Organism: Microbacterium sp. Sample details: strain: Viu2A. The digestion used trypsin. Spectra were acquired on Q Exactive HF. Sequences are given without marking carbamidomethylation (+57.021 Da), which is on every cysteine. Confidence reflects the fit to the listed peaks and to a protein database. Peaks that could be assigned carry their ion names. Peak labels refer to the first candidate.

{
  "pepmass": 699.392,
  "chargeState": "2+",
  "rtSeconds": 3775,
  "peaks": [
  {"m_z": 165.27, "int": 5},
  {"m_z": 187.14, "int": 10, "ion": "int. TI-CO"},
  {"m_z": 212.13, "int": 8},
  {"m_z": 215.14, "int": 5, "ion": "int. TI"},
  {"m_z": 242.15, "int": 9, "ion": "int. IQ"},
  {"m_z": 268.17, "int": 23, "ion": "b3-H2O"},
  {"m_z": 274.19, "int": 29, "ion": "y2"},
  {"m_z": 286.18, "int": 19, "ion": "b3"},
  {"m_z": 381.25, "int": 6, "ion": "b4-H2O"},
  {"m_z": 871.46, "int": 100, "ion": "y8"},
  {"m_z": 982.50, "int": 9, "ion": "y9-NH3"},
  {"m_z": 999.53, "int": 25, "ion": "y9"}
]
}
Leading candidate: LATIQPSIANDVR (prob. 90%)
Modifications: none
Elemental formula: C60H104N18O20
Monoisotopic mass: 1396.7674 Da
Cleavages seen: 4 of 12
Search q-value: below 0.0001
Observed mass: 1396.769 Da